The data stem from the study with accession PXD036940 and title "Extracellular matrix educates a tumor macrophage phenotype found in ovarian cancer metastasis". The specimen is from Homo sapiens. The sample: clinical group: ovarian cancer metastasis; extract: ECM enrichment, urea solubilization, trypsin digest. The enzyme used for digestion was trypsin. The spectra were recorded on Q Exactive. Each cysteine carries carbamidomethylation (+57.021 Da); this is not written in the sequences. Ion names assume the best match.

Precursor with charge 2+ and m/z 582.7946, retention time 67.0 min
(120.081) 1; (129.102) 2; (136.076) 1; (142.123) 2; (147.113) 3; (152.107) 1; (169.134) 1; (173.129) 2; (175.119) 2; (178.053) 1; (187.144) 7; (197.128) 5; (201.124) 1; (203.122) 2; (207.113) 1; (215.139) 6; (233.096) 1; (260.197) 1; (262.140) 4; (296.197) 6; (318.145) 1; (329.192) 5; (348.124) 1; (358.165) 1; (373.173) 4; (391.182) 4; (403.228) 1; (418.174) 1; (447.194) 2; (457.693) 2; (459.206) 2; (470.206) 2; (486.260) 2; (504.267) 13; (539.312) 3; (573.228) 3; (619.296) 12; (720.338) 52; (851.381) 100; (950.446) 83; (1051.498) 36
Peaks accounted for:
ion	m/z
y1	147.113
y2	262.140
y3	391.182
y4	504.267
y5	619.296
y6	720.338
y7	851.381
y8	950.446
y9	1051.498
b2	215.139
y1-H2O	129.102
y3-H2O	373.173
y4-H2O	486.260
b2-H2O	197.128
b3-H2O	296.197
a2	187.144
int(TV-CO)	173.129
int(TV)	201.124
int(MT)	233.096
int(MTD)	348.124
int(VMTD)	447.194
int(TDLE)	459.206
Candidate: LTVMTDLEDK
Probability: 99%
Alternatives: n/a
Modifications: none; Calculated monoisotopic mass: 1163.5744 Da; Intensity explained: 91%